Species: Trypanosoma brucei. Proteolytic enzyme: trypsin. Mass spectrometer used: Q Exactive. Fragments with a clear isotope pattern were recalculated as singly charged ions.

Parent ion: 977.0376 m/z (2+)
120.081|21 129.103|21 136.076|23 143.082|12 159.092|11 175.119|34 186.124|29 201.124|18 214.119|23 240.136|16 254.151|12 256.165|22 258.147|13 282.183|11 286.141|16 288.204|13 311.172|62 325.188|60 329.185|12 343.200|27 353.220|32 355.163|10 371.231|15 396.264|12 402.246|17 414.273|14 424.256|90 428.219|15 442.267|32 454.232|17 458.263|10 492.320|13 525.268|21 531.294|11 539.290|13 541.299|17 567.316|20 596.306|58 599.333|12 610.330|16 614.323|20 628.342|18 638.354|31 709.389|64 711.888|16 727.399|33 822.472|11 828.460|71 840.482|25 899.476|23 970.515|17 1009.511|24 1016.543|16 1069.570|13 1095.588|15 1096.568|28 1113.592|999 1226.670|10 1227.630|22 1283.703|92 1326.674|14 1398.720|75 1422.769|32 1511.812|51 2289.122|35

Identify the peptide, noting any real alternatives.
AALSVLDGIPSTPTVENLR
How sure: 0.99

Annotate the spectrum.
143.082,b2
175.119,y1
201.124,int. LS
256.165,b3
286.141,int. LDG
288.204,y2
325.188,b4-H2O
343.200,b4
371.231,int. ALSV
402.246,y3
414.273,a5
424.256,b5-H2O
442.267,b5
531.294,y4
709.389,b8-H2O
727.399,b8
822.472,b9-H2O
828.460,y7
840.482,b9
1016.543,y9
1095.588,y10-H2O
1096.568,y10-NH3
1113.592,y10
1226.670,y11
1283.703,y12
1398.720,y13
1422.769,b15
1511.812,y14

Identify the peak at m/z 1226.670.
m/z 1226.670: y11, the last 11 residues (IPSTPTVENLR), charge 1+.